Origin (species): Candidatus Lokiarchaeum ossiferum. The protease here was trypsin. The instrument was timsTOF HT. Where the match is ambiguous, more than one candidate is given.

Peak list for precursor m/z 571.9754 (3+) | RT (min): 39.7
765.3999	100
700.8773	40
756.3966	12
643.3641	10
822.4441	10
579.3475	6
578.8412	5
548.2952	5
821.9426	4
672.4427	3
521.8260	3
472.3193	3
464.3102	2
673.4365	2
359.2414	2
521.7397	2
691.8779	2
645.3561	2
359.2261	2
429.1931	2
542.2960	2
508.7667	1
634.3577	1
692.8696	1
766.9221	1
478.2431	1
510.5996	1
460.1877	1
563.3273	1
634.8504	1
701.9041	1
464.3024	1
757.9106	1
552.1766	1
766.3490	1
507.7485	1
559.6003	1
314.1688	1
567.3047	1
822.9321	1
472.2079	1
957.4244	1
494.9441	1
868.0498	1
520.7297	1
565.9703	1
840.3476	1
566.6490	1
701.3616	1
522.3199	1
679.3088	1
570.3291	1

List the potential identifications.
#1 ALEDENDRVVTIAIR, firm

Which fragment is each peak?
[(765.3999, "y13 2+"), (700.8773, "y12 2+"), (756.3966, "y13-H2O 2+"), (643.3641, "y11 2+"), (579.3475, "y10 2+ iso1"), (578.8412, "y10 2+"), (548.2952, "y14 3+"), (821.9426, "y14 2+"), (672.4427, "y6"), (521.8260, "y9 2+"), (472.3193, "y4"), (464.3102, "y8 2+"), (359.2414, "y3"), (521.7397, "b9 2+"), (691.8779, "y12-H2O 2+"), (429.1931, "b4"), (634.3577, "y11-H2O 2+"), (510.5996, "y13 3+"), (634.8504, "y11-NH3 2+"), (314.1688, "b3"), (472.2079, "b8 2+"), (565.9703, "precursor-H2O 3+"), (570.3291, "y10-NH3 2+")]